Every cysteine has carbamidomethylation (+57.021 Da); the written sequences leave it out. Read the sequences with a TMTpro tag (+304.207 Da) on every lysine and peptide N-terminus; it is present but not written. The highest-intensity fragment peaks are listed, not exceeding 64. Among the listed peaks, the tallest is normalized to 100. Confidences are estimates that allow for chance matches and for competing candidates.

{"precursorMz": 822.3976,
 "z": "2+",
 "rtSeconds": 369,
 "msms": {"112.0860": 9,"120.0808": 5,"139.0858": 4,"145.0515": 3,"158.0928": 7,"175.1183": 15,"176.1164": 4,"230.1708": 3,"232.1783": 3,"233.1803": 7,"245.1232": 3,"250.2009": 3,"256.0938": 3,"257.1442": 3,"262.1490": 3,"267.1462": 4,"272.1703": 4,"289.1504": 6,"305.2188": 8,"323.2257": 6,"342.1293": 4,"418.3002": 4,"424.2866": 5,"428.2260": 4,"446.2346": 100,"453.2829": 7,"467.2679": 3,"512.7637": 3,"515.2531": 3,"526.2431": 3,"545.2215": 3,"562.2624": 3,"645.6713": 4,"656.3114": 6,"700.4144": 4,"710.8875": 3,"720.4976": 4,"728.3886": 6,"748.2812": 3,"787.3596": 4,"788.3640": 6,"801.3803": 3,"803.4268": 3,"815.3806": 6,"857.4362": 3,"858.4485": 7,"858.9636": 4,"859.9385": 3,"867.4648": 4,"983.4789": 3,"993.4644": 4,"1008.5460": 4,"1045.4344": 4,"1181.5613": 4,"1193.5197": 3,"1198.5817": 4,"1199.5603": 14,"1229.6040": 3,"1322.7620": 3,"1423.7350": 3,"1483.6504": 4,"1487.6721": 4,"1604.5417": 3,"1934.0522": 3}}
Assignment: FFEEPEDPSSR
Posterior probability: 0.99
Also possible: none
PTMs: only the fixed ones
Calculated monoisotopic mass: 1642.7800 Da
Explained intensity: 47%
Cleavages seen: 6 of 10
Protein match: Serine/threonine-protein phosphatase 2A 55 kDa regulatory subunit B delta isoform (PPP2R2D, Q66LE6)
Residues: 274-284
Order not fixed by the main ion series: F1-F2, P5-D7, P8-S9
Peak annotations: 446.2346 is y4, 175.1183 is y1, 112.0860 is imm(R-17), 158.0928 is y1-17, 728.3886 is b3, 424.2866 is a1, 120.0808 is imm(F), 428.2260 is y4-18, 1045.4344 is y9, 1198.5817 is b7, 787.3596 is y7, 342.1293 is internal-PED, 245.1232 is y2-17, 857.4362 is b4, 262.1490 is y2

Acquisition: Sample organism: Homo sapiens. Sample details: run type: fraction series; material: spinal cord tissue; extract: high-pH reversed-phase peptide fraction; fraction: 49. Digestion: trypsin. For these measurements the instrument was Orbitrap Astral and fragmentation was done by HCD.